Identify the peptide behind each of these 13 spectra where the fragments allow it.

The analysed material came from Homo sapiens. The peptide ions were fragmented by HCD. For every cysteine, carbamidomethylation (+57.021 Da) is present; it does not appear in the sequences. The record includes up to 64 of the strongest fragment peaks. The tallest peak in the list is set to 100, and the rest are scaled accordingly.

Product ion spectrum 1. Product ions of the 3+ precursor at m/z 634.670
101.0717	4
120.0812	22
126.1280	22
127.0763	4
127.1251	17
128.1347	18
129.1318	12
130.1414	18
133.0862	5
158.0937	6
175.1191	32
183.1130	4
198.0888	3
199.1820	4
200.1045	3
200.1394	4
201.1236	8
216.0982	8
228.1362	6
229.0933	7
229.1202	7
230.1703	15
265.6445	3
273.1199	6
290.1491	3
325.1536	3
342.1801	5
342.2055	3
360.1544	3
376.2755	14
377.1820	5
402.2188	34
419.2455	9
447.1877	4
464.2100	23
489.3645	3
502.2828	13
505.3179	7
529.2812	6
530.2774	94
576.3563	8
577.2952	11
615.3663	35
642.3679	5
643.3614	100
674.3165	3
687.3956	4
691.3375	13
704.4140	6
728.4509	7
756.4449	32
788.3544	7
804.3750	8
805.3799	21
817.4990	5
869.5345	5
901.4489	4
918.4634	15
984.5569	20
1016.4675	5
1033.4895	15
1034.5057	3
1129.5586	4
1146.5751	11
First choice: TKGDQLILN[Deamidated]LNNISSDR
P(correct): 99%
Theoretical neutral mass: 1900.9854 Da | Species: Homo sapiens | Observed mass: 1900.988 Da
Interpreted peaks: 175.1191 is y1, 290.1491 is y2, 377.1820 is y3, 464.2100 is y4, 577.2952 is y5, 691.3375 is y6, 805.3799 is y7, 918.4634 is y8, 1033.4895 is y9, 1146.5751 is y10, 158.0937 is y1-NH3, 273.1199 is y2-NH3, 360.1544 is y3-NH3, 447.1877 is y4-NH3, 674.3165 is y6-NH3, 788.3544 is y7-NH3, 1016.4675 is y9-NH3, 1129.5586 is y10-NH3, 342.1801 is LNN internal, 342.2055 is ILN[Deamidated] internal, 101.0717 is Imm-Q

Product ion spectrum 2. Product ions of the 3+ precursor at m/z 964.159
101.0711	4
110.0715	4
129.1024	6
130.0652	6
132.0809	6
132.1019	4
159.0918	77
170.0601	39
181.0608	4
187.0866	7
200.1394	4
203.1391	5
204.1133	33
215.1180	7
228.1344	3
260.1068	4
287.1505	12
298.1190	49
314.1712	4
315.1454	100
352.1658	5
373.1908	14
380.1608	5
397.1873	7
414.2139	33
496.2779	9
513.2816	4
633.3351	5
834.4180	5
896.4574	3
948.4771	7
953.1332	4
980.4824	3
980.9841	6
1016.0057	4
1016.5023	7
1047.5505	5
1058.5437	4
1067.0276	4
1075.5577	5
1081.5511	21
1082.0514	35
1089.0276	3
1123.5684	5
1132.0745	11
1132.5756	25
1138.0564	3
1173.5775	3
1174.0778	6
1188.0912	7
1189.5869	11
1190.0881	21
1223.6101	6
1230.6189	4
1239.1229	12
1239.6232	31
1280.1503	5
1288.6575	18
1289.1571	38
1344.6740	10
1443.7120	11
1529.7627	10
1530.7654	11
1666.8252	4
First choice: WQVVDTPGILDHPLEDRNTIEMQAI
P(correct): 90%
Theoretical neutral mass: 2889.4331 Da | Species: Homo sapiens | Observed mass: 2889.455 Da
Interpreted peaks: 132.1019 is y1, 203.1391 is y2, 1075.5577 is y9, 1529.7627 is y13, 1666.8252 is y14, 1081.5511 is y19++, 1132.0745 is y20++, 1189.5869 is y21++, 1239.1229 is y22++, 1288.6575 is y23++, 315.1454 is b2, 414.2139 is b3, 513.2816 is b4, 314.1712 is y3-NH3, 1123.5684 is y20-NH3++, 1230.6189 is y22-NH3++, 1280.1503 is y23-NH3++, 298.1190 is b2-NH3, 397.1873 is b3-NH3, 287.1505 is a2, 200.1394 is QV-CO internal, 228.1344 is QV internal, 260.1068 is MQ internal, 496.2779 is PGILD internal, 633.3351 is PGILDH internal, 101.0711 is Imm-Q, 110.0715 is Imm-H, 159.0918 is Imm-W, 1082.0514 is y19++ M+1, 1132.5756 is y20++ M+1, 1190.0881 is y21++ M+1, 1239.6232 is y22++ M+1, 1289.1571 is y23++ M+1, 1530.7654 is y13 M+1

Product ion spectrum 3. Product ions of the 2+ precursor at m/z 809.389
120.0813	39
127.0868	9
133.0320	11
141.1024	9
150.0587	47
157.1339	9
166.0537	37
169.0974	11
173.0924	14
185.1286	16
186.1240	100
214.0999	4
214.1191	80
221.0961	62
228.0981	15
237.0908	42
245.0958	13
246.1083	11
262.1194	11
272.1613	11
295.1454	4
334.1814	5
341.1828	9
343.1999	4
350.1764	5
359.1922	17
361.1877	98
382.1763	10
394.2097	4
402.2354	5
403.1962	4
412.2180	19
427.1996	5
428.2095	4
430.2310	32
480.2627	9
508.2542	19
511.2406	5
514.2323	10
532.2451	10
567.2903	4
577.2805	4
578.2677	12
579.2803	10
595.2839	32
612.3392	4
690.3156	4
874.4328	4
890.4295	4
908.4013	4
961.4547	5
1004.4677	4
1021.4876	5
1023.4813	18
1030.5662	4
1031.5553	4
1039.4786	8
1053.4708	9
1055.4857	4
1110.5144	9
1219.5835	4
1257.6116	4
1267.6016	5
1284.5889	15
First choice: NVFFSPM[Oxidation]SISSALAM
P(correct): 99%
Theoretical neutral mass: 1616.7579 Da | Species: Homo sapiens | Observed mass: 1616.763 Da
Interpreted peaks: 150.0587 is y1, 221.0961 is y2, 334.1814 is y3, 579.2803 is y6, 1023.4813 is y10, 1110.5144 is y11, 214.1191 is b2, 361.1877 is b3, 508.2542 is b4, 595.2839 is b5, 1039.4786 is b9, 1284.5889 is b12, 577.2805 is b5-H2O, 578.2677 is b5-NH3, 908.4013 is b8-H2O, 1021.4876 is b9-H2O, 186.1240 is a2, 480.2627 is a4, 567.2903 is a5, 157.1339 is AL-CO internal, 185.1286 is AL internal, 228.0981 is SSA-H2O internal, 245.0958 is PM[Oxidation] internal, 246.1083 is SSA internal, 272.1613 is SAL internal, 295.1454 is FF internal, 343.1999 is SALA internal, 359.1922 is ISSA internal, 382.1763 is FFS internal, 394.2097 is VFF internal, 532.2451 is PM[Oxidation]SIS internal, 120.0813 is Imm-F

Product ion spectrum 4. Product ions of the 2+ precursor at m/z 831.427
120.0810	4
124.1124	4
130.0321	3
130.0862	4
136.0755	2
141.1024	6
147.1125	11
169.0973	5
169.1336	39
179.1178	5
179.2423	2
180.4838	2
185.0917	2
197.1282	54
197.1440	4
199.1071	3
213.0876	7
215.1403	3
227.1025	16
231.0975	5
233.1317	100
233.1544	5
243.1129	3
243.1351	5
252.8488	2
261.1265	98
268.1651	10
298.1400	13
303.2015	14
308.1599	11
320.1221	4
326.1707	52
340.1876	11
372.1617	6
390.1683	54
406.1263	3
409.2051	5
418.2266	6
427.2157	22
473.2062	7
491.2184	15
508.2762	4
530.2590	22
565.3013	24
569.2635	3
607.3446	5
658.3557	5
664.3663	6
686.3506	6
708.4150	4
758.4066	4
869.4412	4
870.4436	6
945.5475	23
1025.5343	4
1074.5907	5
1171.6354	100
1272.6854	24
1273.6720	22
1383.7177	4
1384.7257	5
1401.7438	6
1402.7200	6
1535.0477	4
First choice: M[Oxidation]LETPELPAVFDGVK
P(correct): 99%
Theoretical neutral mass: 1660.8382 Da | Species: Homo sapiens | Observed mass: 1660.839 Da
Interpreted peaks: 147.1125 is y1, 303.2015 is y3, 418.2266 is y4, 565.3013 is y5, 664.3663 is y6, 945.5475 is y9, 1074.5907 is y10, 1171.6354 is y11, 1272.6854 is y12, 1401.7438 is y13, 261.1265 is b2, 390.1683 is b3, 491.2184 is b4, 130.0862 is y1-NH3, 1383.7177 is y13-H2O, 1384.7257 is y13-NH3, 197.1282 is b2-CH4SO, 243.1129 is b2-H2O, 326.1707 is b3-CH4SO, 372.1617 is b3-H2O, 427.2157 is b4-CH4SO, 473.2062 is b4-H2O, 233.1317 is a2, 141.1024 is PA-CO internal, 169.0973 is PA internal, 199.1071 is TP internal, 213.0876 is ET-H2O internal, 215.1403 is LE-CO internal, 227.1025 is PE internal, 231.0975 is ET internal, 243.1351 is LE internal, 268.1651 is PAV internal, 320.1221 is FDG internal, 340.1876 is PEL internal, 508.2762 is PELPA internal, 530.2590 is PAVFD internal, 607.3446 is PELPAV internal, 120.0810 is Imm-F

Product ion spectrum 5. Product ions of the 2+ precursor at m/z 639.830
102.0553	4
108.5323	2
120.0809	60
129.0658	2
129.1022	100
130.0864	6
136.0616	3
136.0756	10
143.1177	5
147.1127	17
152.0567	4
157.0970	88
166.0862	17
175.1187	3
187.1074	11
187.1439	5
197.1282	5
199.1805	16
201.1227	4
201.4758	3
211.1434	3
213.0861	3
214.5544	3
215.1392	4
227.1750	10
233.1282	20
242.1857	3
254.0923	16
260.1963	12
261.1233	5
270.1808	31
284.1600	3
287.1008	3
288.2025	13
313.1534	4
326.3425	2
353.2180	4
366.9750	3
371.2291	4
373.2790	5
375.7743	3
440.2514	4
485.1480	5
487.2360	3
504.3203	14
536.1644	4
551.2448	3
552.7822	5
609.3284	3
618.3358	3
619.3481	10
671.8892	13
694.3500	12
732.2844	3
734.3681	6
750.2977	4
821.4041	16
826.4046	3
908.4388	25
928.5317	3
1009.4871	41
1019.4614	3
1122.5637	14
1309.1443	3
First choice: [Carbamyl]-ILTSSDDMLIK
P(correct): 99%
Theoretical neutral mass: 1277.6537 Da | Species: Homo sapiens | Observed mass: 1277.645 Da
Interpreted peaks: 147.1127 is y1, 260.1963 is y2, 373.2790 is y3, 504.3203 is y4, 619.3481 is y5, 734.3681 is y6, 821.4041 is y7, 908.4388 is y8, 1009.4871 is y9, 1122.5637 is y10, 157.0970 is b1, 270.1808 is b2, 371.2291 is b3, 1019.4614 is b9, 130.0864 is y1-NH3, 552.7822 is y10-H2O++, 353.2180 is b3-H2O, 440.2514 is b4-H2O, 129.1022 is a1, 242.1857 is a2, 187.1439 is LT-CO internal, 197.1282 is LT-H2O internal, 199.1805 is LI-CO internal, 215.1392 is LT internal, 227.1750 is LI internal

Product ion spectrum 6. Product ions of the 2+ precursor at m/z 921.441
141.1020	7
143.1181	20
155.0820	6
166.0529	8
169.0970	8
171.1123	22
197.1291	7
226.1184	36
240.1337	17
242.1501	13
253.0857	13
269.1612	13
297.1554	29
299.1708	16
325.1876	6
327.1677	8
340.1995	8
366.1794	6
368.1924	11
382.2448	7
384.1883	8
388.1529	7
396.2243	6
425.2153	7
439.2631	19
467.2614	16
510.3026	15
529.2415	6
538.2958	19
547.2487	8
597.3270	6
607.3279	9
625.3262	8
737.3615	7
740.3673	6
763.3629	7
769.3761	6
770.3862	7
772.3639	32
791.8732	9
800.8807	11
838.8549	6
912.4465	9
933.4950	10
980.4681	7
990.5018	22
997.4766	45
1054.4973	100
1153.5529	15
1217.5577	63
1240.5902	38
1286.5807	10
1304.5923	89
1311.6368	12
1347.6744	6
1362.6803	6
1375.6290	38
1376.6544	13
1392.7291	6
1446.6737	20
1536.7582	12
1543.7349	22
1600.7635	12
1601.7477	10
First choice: GLAGPAASYGPYTRVQSM[Oxidation]
P(correct): 99%
Theoretical neutral mass: 1840.8778 Da | Species: Homo sapiens | Observed mass: 1840.867 Da
Interpreted peaks: 166.0529 is y1, 253.0857 is y2, 737.3615 is y6, 997.4766 is y8, 1054.4973 is y9, 1217.5577 is y10, 1304.5923 is y11, 1375.6290 is y12, 1446.6737 is y13, 1543.7349 is y14, 772.3639 is y14++, 800.8807 is y15++, 171.1123 is b2, 242.1501 is b3, 299.1708 is b4, 396.2243 is b5, 467.2614 is b6, 538.2958 is b7, 625.3262 is b8, 1362.6803 is b14, 990.5018 is y9-CH4SO, 1240.5902 is y11-CH4SO, 1286.5807 is y11-H2O, 1311.6368 is y12-CH4SO, 740.3673 is y14-CH4SO++, 763.3629 is y14-H2O++, 791.8732 is y15-H2O++, 770.3862 is b9-H2O, 143.1181 is a2, 439.2631 is a6, 510.3026 is a7, 912.4465 is p-H2O++, 141.1020 is PA-CO internal, 155.0820 is GP internal, 169.0970 is PA internal, 226.1184 is AGP internal, 240.1337 is PAA internal, 297.1554 is AGPA internal, 327.1677 is PAAS internal, 547.2487 is PAASYG internal

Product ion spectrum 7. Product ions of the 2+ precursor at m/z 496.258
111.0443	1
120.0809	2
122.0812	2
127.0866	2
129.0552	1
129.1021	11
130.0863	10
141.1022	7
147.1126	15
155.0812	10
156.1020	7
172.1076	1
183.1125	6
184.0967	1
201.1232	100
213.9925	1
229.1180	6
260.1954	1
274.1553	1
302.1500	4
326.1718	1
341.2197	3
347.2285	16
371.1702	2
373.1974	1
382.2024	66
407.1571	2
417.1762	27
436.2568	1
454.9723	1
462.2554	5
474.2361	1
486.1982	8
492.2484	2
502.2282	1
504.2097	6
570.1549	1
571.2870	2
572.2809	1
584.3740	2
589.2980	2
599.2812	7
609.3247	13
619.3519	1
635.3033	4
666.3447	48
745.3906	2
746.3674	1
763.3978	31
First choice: N[Deamidated]IPGFDSIK
P(correct): 99%
Theoretical neutral mass: 990.5022 Da | Species: Homo sapiens | Observed mass: 990.501 Da
Interpreted peaks: 147.1126 is y1, 260.1954 is y2, 347.2285 is y3, 462.2554 is y4, 609.3247 is y5, 666.3447 is y6, 763.3978 is y7, 382.2024 is y7++, 229.1180 is b2, 326.1718 is b3, 129.1021 is y1-H2O, 130.0863 is y1-NH3, 745.3906 is y7-H2O, 746.3674 is y7-NH3, 373.1974 is y7-H2O++, 201.1232 is a2, 127.0866 is PG-CO internal, 155.0812 is PG internal, 302.1500 is PGF internal, 407.1571 is GFDS internal, 417.1762 is PGFD internal, 504.2097 is PGFDS internal, 120.0809 is Imm-F

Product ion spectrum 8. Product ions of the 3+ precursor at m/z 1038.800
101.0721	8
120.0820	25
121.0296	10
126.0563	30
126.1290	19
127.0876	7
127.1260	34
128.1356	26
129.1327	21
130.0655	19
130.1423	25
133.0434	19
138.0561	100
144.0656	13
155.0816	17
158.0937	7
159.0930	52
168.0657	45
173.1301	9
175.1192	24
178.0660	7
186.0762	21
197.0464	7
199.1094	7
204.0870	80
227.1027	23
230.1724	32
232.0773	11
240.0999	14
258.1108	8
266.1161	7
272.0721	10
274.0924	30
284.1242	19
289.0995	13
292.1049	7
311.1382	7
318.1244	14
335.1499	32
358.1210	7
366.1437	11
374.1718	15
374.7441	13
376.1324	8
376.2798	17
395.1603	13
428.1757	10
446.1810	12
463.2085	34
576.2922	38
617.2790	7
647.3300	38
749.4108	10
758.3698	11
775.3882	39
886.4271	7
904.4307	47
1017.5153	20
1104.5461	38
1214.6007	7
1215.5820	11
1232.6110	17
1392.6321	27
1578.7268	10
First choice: WTTSSLACAQGPEFWCQSLEQALQCR
P(correct): 90%
Theoretical neutral mass: 3113.3794 Da | Species: Homo sapiens | Observed mass: 3113.378 Da
Interpreted peaks: 175.1192 is y1, 335.1499 is y2, 463.2085 is y3, 576.2922 is y4, 647.3300 is y5, 775.3882 is y6, 904.4307 is y7, 1017.5153 is y8, 1104.5461 is y9, 1232.6110 is y10, 1392.6321 is y11, 1578.7268 is y12, 158.0937 is y1-NH3, 318.1244 is y2-NH3, 446.1810 is y3-NH3, 886.4271 is y7-H2O, 1214.6007 is y10-H2O, 1215.5820 is y10-NH3, 266.1161 is GPE-H2O internal, 284.1242 is GPE internal, 374.1718 is PEF internal, 101.0721 is Imm-Q, 120.0820 is Imm-F, 133.0434 is Imm-C(cam), 159.0930 is Imm-W

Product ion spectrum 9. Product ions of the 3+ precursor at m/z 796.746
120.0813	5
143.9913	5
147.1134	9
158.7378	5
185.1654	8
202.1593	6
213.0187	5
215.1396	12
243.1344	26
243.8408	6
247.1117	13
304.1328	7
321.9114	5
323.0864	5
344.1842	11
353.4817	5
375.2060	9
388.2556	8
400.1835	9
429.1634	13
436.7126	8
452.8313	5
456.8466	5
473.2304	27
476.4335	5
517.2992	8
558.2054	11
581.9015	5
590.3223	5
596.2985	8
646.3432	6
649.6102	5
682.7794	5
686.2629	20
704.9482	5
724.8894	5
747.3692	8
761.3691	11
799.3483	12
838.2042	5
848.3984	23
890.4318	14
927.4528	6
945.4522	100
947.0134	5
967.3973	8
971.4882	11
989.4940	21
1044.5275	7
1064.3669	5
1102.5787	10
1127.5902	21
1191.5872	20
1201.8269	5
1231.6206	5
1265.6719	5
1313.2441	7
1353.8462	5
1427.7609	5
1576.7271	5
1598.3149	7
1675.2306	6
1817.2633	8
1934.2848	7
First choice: LETFVGDQVLEIVPSN[Deamidated]EEQIK
P(correct): 99%
Theoretical neutral mass: 2387.2108 Da | Species: Homo sapiens | Observed mass: 2387.216 Da
Interpreted peaks: 147.1134 is y1, 388.2556 is y3, 517.2992 is y4, 646.3432 is y5, 761.3691 is y6, 848.3984 is y7, 945.4522 is y8, 473.2304 is y8++, 1044.5275 is y9, 243.1344 is b2, 344.1842 is b3, 590.3223 is b5, 890.4318 is b8, 989.4940 is b9, 1102.5787 is b10, 1231.6206 is b11, 927.4528 is y8-H2O, 971.4882 is b9-H2O, 215.1396 is a2, 400.1835 is VGDQ internal, 429.1634 is PSN[Deamidated]E internal, 558.2054 is PSN[Deamidated]EE internal, 686.2629 is PSN[Deamidated]EEQ internal, 120.0813 is Imm-F

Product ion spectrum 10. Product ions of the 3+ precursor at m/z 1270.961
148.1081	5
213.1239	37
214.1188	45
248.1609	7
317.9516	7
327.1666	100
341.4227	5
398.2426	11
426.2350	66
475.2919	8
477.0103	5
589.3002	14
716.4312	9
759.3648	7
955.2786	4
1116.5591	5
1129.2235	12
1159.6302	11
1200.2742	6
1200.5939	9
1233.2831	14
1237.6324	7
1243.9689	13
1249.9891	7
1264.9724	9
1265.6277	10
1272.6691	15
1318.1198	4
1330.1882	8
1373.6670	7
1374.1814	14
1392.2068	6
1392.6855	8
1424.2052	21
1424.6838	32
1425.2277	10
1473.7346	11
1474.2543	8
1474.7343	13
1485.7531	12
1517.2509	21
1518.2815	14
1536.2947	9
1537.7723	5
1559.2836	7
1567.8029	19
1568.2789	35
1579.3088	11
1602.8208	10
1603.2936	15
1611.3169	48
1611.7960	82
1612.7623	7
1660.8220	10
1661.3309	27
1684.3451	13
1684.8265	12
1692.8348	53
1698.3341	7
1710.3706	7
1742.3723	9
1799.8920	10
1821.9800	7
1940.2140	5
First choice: [Acetyl]-AVNVYSTSITQETMSRHDIIAWVNDIVSLNYTK
P(correct): 60%
Observed mass: 3809.861 Da
Interpreted peaks: 248.1609 is y2, 1474.2543 is y25++, 1611.7960 is y28++, 1799.8920 is y31++, 1200.2742 is y31+++, 1233.2831 is y32+++, 213.1239 is b2, 327.1666 is b3, 426.2350 is b4, 589.3002 is b5, 1559.2836 is y27-H2O++, 1603.2936 is y28-NH3++, 1684.3451 is y29-H2O++, 1684.8265 is y29-NH3++, 759.3648 is b7-H2O, 398.2426 is a4, 1264.9724 is p-H2O+++, 214.1188 is VN internal

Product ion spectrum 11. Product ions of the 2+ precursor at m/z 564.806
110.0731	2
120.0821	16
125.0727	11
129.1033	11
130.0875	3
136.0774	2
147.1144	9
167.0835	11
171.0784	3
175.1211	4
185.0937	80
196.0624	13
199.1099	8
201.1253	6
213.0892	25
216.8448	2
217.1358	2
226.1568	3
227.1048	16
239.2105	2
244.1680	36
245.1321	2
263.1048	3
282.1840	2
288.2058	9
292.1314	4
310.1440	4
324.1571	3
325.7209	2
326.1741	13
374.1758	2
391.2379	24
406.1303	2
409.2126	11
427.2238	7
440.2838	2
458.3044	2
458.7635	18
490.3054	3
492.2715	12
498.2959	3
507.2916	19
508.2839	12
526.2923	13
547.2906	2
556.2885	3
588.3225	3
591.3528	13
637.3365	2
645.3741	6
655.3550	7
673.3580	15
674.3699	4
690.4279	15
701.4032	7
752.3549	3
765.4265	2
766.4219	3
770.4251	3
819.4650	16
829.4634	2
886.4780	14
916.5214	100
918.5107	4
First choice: DPPEVTVFPK
P(correct): 99%
Theoretical neutral mass: 1127.5863 Da | Species: Homo sapiens | Observed mass: 1127.597 Da
Interpreted peaks: 147.1144 is y1, 244.1680 is y2, 391.2379 is y3, 490.3054 is y4, 591.3528 is y5, 690.4279 is y6, 819.4650 is y7, 916.5214 is y8, 458.7635 is y8++, 507.2916 is y9++, 213.0892 is b2, 310.1440 is b3, 129.1033 is y1-H2O, 130.0875 is y1-NH3, 226.1568 is y2-H2O, 292.1314 is b3-H2O, 185.0937 is a2, 556.2885 is p-NH3++, 199.1099 is PE-CO internal, 201.1253 is VT internal, 217.1358 is FP-CO internal, 227.1048 is PE internal, 245.1321 is FP internal, 324.1571 is PPE internal, 326.1741 is PEV internal, 427.2238 is PEVT internal, 526.2923 is PEVTV internal, 673.3580 is PEVTVF internal, 120.0821 is Imm-F

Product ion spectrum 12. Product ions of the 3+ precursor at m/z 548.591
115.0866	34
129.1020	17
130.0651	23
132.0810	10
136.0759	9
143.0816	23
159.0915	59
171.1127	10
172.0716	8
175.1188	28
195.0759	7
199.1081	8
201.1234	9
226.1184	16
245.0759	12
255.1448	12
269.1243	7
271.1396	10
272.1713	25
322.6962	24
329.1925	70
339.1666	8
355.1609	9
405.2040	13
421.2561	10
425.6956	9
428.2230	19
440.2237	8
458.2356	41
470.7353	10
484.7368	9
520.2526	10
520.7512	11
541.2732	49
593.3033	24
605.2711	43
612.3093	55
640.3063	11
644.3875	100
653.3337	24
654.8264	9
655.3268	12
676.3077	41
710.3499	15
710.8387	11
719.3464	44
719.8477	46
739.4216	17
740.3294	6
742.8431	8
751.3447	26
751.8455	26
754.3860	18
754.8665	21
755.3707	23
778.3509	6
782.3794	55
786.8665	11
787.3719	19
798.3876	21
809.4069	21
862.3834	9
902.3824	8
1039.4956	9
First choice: AAERPQEWAM[Oxidation]EGPR
P(correct): 99%
Theoretical neutral mass: 1642.7522 Da | Species: Homo sapiens | Observed mass: 1642.751 Da
Interpreted peaks: 175.1188 is y1, 272.1713 is y2, 329.1925 is y3, 458.2356 is y4, 605.2711 is y5, 676.3077 is y6, 862.3834 is y7, 751.3447 is y12++, 786.8665 is y13++, 143.0816 is b2, 428.2230 is b4, 653.3337 is b6, 782.3794 is b7, 484.7368 is b8++, 1039.4956 is b9, 520.2526 is b9++, 255.1448 is y2-NH3, 440.2237 is y4-H2O, 541.2732 is y5-CH4SO, 612.3093 is y6-CH4SO, 798.3876 is y7-CH4SO, 719.3464 is y12-CH4SO++, 754.8665 is y13-CH4SO++, 778.3509 is y13-NH3++, 115.0866 is a2, 754.3860 is a7, 226.1184 is PQ internal, 355.1609 is PQE internal, 159.0915 is Imm-W, 520.7512 is b9++ M+1, 719.8477 is y12-CH4SO++ M+1, 751.8455 is y12++ M+1, 755.3707 is y13-CH4SO++ M+1, 787.3719 is y13++ M+1

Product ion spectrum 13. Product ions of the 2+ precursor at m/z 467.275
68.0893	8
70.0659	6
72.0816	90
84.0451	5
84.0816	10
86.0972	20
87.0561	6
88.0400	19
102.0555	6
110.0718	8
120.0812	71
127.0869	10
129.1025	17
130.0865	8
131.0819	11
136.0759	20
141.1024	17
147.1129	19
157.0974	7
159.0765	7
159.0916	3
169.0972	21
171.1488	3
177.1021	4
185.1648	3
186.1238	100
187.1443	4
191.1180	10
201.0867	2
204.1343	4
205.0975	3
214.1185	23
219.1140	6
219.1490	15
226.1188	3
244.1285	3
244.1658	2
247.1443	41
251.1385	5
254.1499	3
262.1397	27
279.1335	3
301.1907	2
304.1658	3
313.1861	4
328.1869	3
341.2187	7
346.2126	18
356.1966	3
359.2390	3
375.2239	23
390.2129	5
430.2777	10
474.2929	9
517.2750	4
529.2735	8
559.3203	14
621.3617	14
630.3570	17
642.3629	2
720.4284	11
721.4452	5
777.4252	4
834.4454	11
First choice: NVVFVIDK
P(correct): 90%
Close rivals: VGFAEIIGK (confidence 5%)
Theoretical neutral mass: 932.5331 Da | Observed mass: 932.535 Da
Interpreted peaks for the leading candidate: 147.1129 is y1, 262.1397 is y2, 375.2239 is y3, 474.2929 is y4, 621.3617 is y5, 720.4284 is y6, 214.1185 is b2, 313.1861 is b3, 559.3203 is b5, 129.1025 is y1-H2O, 130.0865 is y1-NH3, 244.1285 is y2-H2O, 87.0561 is a1, 186.1238 is a2, 219.1490 is VF-CO internal, 247.1443 is VF internal, 328.1869 is VID internal, 346.2126 is VVF internal, 72.0816 is Imm-V, 84.0816 is Imm-K-NH3, 86.0972 is Imm-L/I, 88.0400 is Imm-D, 120.0812 is Imm-F